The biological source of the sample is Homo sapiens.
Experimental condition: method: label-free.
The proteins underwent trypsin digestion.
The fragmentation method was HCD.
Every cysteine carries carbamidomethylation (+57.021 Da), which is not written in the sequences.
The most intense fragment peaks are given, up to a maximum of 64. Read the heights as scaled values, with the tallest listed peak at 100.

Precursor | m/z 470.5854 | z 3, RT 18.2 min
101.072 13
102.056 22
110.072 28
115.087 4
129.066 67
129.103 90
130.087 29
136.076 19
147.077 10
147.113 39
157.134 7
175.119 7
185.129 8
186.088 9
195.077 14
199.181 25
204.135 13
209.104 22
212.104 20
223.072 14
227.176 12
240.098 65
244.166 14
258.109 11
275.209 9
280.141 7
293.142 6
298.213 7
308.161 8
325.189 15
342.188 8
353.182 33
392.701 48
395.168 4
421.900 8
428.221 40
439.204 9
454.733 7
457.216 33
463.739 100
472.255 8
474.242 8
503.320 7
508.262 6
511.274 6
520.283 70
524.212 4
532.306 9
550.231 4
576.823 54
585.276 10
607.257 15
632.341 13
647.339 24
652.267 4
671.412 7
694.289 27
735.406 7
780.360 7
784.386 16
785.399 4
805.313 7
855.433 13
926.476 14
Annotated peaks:
147.113 → y1 +K
275.209 → y2 +K
532.306 → y4 +EQ
647.339 → y5 +D
392.701 → y6^2 +H
855.433 → y7 +A
428.221 → y7^2
926.476 → y8 +A
463.739 → y8^2
520.283 → y9^2 +L
576.823 → y10^2 +L
258.109 → b2 +EQ
129.103 → y1-H2O
130.087 → y1-NH3
454.733 → y8-H2O^2
511.274 → y9-H2O^2
632.341 → y11-NH3^2
240.098 → b2-H2O
353.182 → b3-H2O
102.056 → a1
157.134 → LA-CO internal
185.129 → LA internal
199.181 → LL-CO internal
209.104 → AH internal
227.176 → LL internal
280.141 → AAH internal
298.213 → LLA internal
395.168 → AAHD internal
101.072 → Q immonium
110.072 → H immonium
Proposed sequence: EQLLAAHDEQKK
Confidence: 99%
Other possibilities: none in contention
Mods: none
Chemical formula: C60H100N18O21
Share of listed intensity explained: 67%
Cleavages seen: 9 of 11
Neutral mass: 1408.734 Da